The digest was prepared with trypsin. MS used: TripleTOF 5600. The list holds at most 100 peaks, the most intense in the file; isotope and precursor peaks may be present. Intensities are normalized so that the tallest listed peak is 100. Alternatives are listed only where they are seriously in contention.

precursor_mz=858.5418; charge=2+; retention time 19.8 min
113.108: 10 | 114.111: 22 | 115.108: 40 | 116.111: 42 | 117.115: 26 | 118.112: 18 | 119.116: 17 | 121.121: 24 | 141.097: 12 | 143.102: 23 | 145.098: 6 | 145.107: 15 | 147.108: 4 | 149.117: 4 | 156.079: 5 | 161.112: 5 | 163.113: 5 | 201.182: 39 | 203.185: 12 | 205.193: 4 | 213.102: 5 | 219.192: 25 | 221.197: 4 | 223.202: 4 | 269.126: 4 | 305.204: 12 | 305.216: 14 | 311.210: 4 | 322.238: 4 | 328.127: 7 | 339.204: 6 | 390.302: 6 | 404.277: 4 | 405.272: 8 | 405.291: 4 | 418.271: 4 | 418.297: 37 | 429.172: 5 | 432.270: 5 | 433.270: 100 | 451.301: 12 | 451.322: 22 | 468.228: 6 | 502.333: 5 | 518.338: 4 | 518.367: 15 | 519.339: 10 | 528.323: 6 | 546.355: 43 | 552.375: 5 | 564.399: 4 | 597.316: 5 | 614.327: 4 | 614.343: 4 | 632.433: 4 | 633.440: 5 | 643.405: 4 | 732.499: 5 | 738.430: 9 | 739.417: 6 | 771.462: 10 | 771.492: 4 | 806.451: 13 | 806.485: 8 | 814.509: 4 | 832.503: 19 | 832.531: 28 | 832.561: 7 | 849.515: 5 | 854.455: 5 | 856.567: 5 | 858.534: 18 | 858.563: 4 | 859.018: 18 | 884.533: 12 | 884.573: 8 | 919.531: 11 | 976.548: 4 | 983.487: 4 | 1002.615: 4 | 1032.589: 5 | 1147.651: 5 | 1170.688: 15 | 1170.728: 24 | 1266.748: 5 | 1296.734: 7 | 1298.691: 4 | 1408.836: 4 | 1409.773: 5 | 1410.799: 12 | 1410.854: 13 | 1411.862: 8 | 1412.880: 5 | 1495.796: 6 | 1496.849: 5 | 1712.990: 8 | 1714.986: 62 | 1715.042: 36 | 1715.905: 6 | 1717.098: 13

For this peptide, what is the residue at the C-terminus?
Lysine, K.

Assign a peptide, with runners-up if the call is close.
#1 [iTRAQ8plex]-QIPAGIPGNLK[iTRAQ8plex] [near certain, 99%]

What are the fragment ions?
tag reporter at 113.108; tag reporter at 114.111; tag reporter at 115.108; tag reporter at 116.111; tag reporter at 117.115; tag reporter at 118.112; tag reporter at 119.116; tag reporter at 121.121; internal IPAG at 339.204; a1 at 405.272; b1 at 433.270; y1 at 451.322; a2 at 518.367; b2 at 546.355; y2 at 564.399; b3 at 643.405; b5 at 771.462; y5 at 832.531; prec-H2O++ at 849.515; prec++ at 858.534; b6 at 884.533; y7 at 1002.615; y9 at 1170.728; y10-NH3 at 1266.748

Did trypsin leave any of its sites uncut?
Zero.

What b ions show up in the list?
b1, b2, b3, b5 and b6.

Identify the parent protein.
Protein SPIRAL1-like (Ahy_B10g105725, A0A444X8P6), residues 74 to 84.